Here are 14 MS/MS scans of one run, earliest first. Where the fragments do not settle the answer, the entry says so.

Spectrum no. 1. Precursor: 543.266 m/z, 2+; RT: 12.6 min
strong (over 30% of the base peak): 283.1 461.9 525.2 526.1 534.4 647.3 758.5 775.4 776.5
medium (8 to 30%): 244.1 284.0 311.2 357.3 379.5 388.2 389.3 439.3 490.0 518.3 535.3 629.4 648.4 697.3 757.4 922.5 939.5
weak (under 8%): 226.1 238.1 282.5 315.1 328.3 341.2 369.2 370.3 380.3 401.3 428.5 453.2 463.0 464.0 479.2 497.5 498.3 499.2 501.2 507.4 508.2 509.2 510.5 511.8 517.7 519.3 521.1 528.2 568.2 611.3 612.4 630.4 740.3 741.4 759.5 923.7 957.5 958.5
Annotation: 389.3 = y3; 518.3 = y4; 647.3 = y5; 775.4 = y6; 388.2 = y6(2+); 922.5 = y7; 461.9 = y7(2+); 311.2 = b2; 439.3 = b3; 568.2 = b4; 697.3 = b5; 939.5 = b7; 501.2 = y4-NH3; 629.4 = y5-H2O; 757.4 = y6-H2O; 283.1 = a2; 534.4 = precursor-H2O(2+); 519.3 = y4 isotope; 648.4 = y5 isotope; 776.5 = y6 isotope; 923.7 = y7 isotope
Suggested sequence: YFQEENKK
Probability correct: 95%
PTMs: none
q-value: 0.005
Protein: Inosine-5'-monophosphate dehydrogenase (guaB, P21879)

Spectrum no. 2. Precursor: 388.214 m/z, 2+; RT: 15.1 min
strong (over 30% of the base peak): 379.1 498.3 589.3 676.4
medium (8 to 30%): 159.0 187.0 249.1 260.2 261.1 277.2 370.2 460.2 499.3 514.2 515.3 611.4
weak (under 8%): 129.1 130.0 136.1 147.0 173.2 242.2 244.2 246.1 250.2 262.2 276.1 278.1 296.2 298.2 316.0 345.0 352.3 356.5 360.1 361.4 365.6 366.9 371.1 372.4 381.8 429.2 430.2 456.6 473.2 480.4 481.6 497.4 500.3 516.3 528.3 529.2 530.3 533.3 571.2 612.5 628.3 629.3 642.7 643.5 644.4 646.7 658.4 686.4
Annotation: 147.0 = y1; 276.1 = y2; 460.2 = y4; 589.3 = y5; 676.4 = y6; 187.0 = b2; 629.3 = b6; 129.1 = y1-H2O; 298.2 = b3-H2O; 611.4 = b6-H2O; 159.0 = a2; 379.1 = precursor-H2O(2+); 612.5 = b6-H2O isotope
Suggested sequence: VSEALEK
Probability correct: 65%

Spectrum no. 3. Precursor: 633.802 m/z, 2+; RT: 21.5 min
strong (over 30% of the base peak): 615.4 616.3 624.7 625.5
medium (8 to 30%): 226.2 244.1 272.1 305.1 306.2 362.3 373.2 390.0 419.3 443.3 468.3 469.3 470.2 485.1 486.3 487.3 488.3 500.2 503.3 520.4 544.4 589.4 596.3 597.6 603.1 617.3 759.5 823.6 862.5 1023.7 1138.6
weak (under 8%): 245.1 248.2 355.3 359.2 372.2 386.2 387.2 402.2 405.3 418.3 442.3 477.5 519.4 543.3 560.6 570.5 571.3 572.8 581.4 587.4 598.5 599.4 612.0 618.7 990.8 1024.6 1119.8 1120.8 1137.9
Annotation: 248.2 = y2; 362.3 = y3; 596.3 = y5; 759.5 = y6; 1023.7 = y8; 1138.6 = y9; 244.1 = b2; 226.2 = b2-H2O; 624.7 = precursor-H2O(2+); 1024.6 = y8 isotope
Suggested sequence: KDTYYAYNTK
Probability correct: 80%

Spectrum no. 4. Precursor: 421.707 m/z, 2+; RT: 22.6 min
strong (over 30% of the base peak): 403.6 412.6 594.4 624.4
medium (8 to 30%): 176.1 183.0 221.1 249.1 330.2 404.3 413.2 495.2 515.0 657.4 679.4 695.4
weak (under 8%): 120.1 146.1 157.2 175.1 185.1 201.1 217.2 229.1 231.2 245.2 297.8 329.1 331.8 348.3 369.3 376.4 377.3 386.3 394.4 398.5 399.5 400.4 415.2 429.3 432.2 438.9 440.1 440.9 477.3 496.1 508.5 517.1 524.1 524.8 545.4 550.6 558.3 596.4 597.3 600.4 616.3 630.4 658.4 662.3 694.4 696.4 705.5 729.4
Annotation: 394.4 = y3; 495.2 = y4; 594.4 = y5; 695.4 = y6; 249.1 = b2; 348.3 = b3; 217.2 = y2-NH3; 477.3 = y4-H2O; 231.2 = b2-H2O; 330.2 = b3-H2O; 679.4 = b6-NH3; 221.1 = a2; 412.6 = precursor-H2O(2+); 496.1 = y4 isotope
Suggested sequence: FTVTC(cam)SK
Probability correct: 85%
PTMs: carbamidomethylation on C5
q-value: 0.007
Protein: tRNA pseudouridine synthase B (truB, P32732)

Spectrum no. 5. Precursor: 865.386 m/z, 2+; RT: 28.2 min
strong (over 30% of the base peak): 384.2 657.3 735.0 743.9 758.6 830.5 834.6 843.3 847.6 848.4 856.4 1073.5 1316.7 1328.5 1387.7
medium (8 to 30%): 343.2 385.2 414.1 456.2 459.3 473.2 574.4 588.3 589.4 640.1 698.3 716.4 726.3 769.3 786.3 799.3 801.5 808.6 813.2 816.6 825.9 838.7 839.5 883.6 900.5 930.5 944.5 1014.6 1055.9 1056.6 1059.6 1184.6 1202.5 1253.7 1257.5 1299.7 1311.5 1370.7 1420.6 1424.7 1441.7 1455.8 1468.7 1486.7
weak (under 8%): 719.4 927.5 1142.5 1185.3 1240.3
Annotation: nothing assigned
Suggested sequence: no confident match

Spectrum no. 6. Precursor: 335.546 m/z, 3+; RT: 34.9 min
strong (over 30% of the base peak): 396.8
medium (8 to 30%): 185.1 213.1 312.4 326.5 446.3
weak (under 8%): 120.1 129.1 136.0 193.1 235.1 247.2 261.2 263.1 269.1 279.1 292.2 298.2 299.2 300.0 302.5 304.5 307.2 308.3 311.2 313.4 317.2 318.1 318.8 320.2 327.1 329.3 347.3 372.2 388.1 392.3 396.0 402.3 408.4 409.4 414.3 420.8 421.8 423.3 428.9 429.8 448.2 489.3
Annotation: nothing assigned
Suggested sequence: unidentified

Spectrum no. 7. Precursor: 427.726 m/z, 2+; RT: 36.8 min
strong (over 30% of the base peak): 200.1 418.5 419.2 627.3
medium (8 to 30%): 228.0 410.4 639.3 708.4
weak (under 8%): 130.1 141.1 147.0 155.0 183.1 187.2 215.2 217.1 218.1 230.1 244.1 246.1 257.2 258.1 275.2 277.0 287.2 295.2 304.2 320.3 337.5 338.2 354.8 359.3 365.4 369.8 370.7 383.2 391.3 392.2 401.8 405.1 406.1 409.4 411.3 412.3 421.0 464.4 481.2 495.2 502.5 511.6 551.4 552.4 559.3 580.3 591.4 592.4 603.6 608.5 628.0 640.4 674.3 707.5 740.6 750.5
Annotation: 147.0 = y1; 365.4 = y3; 464.4 = y4; 627.3 = y5; 228.0 = b2; 708.4 = b6; 130.1 = y1-NH3; 200.1 = a2; 419.2 = precursor-H2O(2+)
Suggested sequence: NIYVMSK
Probability correct: 55%

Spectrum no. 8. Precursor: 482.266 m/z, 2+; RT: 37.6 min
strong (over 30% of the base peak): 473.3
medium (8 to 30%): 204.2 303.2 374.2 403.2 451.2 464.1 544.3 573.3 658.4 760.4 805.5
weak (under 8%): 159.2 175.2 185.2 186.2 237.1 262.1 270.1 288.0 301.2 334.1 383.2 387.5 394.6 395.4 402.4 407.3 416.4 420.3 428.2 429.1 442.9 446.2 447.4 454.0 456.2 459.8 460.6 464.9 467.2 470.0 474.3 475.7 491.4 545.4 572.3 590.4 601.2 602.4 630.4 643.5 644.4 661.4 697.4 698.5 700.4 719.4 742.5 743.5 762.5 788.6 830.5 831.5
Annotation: nothing assigned
Suggested sequence: no confident match

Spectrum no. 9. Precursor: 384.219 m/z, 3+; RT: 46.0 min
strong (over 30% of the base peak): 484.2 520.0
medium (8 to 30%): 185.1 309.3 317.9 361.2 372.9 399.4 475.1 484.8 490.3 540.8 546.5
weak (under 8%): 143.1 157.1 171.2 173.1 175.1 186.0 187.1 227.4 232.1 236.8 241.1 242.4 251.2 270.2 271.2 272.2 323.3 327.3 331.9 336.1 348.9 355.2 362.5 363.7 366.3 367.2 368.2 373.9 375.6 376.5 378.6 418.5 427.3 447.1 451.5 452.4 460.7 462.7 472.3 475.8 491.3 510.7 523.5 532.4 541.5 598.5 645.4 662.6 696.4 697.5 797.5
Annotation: nothing assigned
Suggested sequence: no reliable match

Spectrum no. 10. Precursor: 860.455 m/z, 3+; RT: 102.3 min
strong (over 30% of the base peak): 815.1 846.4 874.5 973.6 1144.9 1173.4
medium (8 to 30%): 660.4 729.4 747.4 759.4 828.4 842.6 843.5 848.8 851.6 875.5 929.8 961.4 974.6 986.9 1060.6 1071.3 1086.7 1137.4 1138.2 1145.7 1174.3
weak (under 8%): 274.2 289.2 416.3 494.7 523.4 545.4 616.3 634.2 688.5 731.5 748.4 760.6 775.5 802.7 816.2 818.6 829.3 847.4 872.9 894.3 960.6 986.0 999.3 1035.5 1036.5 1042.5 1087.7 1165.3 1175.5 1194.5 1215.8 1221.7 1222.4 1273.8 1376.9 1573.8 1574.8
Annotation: 289.2 = y2; 775.5 = y6; 494.7 = y8(2+); 759.4 = y13(2+); 929.8 = y16(2+); 986.0 = y17(2+); 1071.3 = y19(2+); 1144.9 = y20(2+); 1173.4 = y21(2+); 1221.7 = y22(2+); 660.4 = y5-H2O; 274.2 = b3-H2O; 818.6 = b8-H2O; 1573.8 = b15-H2O; 815.1 = y22(3+) or y14(2+)
Suggested sequence: HPGFAVLNNIAVTQEGRPLFENR
Probability correct: 99%
PTMs: none
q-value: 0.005
Protein: Heme-degrading monooxygenase HmoB (hmoB, P38049)

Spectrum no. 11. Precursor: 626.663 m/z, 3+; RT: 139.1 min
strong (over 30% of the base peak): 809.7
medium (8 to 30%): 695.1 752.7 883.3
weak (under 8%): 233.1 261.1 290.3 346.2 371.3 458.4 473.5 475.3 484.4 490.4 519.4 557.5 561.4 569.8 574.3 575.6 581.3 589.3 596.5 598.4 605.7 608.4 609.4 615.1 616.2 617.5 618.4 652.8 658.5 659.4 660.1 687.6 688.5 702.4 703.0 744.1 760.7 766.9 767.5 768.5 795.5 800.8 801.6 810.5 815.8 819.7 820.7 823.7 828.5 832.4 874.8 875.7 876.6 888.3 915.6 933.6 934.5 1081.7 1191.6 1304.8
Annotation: 659.4 = y11(2+); 695.1 = y12(2+); 752.7 = y13(2+); 809.7 = y14(2+); 883.3 = y15(2+); 261.1 = b2; 233.1 = a2
Suggested sequence: LFNDASEDLLYLISHK
Probability correct: 90%
PTMs: none
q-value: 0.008
Protein: Tryptophan prenyltransferase ComQ (comQ, P33690)

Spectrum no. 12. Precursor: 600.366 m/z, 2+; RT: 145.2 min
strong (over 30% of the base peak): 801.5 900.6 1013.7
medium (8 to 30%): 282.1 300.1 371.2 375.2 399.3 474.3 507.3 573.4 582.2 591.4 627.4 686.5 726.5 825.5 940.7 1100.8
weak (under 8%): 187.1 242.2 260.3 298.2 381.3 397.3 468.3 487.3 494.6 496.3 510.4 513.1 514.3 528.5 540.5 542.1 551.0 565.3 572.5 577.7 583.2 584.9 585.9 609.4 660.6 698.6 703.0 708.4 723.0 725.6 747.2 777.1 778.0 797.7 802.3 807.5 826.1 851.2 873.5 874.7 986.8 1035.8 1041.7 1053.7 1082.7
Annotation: 260.3 = y2; 801.5 = y7; 900.6 = y8; 1100.8 = y10; 551.0 = y10(2+); 300.1 = b3; 399.3 = b4; 940.7 = b9; 1053.7 = b10; 726.5 = y6-H2O; 542.1 = y10-H2O(2+); 282.1 = b3-H2O; 371.2 = a4; 591.4 = precursor-H2O(2+)
Suggested sequence: VISVGLEEIIK
Probability correct: 20%
Alternative assignments: VIVSGLEEIIK - 10%
Two adjacent residues could be the other way round.

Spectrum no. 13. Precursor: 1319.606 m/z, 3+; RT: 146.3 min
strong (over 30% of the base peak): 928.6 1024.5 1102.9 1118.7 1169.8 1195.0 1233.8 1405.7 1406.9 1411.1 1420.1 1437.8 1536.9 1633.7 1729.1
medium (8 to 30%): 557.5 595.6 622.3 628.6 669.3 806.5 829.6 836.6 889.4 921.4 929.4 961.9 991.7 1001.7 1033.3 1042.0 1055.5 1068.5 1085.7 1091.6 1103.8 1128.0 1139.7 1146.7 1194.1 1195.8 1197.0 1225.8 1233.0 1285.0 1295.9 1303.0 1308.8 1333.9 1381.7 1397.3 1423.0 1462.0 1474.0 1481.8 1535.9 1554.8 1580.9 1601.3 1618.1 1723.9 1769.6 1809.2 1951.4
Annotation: nothing assigned
Suggested sequence: unassigned

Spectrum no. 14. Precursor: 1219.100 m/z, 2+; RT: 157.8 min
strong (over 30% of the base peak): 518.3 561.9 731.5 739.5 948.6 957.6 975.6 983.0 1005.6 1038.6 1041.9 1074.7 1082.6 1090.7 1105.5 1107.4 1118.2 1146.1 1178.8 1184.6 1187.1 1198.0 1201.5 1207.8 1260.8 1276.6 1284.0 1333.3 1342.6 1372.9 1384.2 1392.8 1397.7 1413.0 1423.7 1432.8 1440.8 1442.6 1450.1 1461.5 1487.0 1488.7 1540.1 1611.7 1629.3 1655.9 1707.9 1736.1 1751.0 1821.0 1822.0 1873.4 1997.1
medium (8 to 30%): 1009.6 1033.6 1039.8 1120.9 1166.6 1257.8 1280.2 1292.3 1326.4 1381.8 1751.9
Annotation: nothing assigned
Suggested sequence: no confident match

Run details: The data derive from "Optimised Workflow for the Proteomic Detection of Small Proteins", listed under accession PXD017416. Sample origin: Bacillus subtilis subsp. subtilis str. 168. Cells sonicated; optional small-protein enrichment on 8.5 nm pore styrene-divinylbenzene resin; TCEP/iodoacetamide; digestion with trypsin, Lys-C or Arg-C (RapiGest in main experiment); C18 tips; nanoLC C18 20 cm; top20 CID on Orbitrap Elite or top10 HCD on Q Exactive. Recorded for this sample: strain: 168 trp+; material: cells; extract: trypsin digest; method: LTQ Orbitrap Elite, CID. Proteolysis: trypsin. MS2 fragmentation method: CID. Fragment m/z values are accurate only to about 0.5.